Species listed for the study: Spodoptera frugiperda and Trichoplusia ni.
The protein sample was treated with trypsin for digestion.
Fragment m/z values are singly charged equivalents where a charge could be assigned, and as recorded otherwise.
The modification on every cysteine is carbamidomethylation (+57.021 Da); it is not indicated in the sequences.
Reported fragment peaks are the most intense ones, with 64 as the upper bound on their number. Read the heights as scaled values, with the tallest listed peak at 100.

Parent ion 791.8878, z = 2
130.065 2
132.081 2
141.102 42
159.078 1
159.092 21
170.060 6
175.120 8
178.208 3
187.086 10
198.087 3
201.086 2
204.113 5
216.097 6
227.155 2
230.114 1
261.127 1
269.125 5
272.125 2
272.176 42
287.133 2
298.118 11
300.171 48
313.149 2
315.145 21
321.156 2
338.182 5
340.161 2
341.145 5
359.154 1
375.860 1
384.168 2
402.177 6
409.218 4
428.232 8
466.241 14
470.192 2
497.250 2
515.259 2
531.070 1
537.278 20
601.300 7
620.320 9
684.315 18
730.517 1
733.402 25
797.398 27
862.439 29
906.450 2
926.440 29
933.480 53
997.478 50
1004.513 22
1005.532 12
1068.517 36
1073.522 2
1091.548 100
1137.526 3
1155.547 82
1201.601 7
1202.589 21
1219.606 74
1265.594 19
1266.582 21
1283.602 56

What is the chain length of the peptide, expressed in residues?
14 residues long.

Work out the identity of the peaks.
175.120 is y1, 338.182 is y2, 409.218 is y3, 466.241 is y4, 537.278 is y5, 684.315 is y6, 797.398 is y7, 926.440 is y8, 997.478 is y9, 1068.517 is y10, 1155.547 is y11, 1283.602 is y12, 300.171 is b2, 428.232 is b3, 515.259 is b4, 321.156 is y2-NH3, 620.320 is y6-CH4SO, 733.402 is y7-CH4SO, 862.439 is y8-CH4SO, 933.480 is y9-CH4SO, 1004.513 is y10-CH4SO, 1091.548 is y11-CH4SO, 1137.526 is y11-H2O, 1219.606 is y12-CH4SO, 1265.594 is y12-H2O, 1266.582 is y12-NH3, 497.250 is b4-H2O, 272.176 is a2, 159.078 is internal-SA, 198.087 is internal-QS-H2O, 201.086 is internal-AE, 216.097 is internal-QS, 230.114 is internal-SAA, 261.127 is internal-LM[+15.9949], 269.125 is internal-QSA-H2O, 272.125 is internal-AAE, 287.133 is internal-QSA, 315.145 is internal-WQ, 359.154 is internal-SAAE, 384.168 is internal-WQS-H2O, 402.177 is internal-WQS, 159.092 is Imm-W

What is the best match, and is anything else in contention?
- IWQSAAELM[+15.9949]AGAYR (99%)

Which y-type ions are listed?
y1, y2, y3, y4, y5, y6, y7, y8, y9, y10, y11 and y12.

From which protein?
Multifunctional fusion protein (LOC113493698, A0A7E5VGP8, Trichoplusia ni), residues 128 to 141.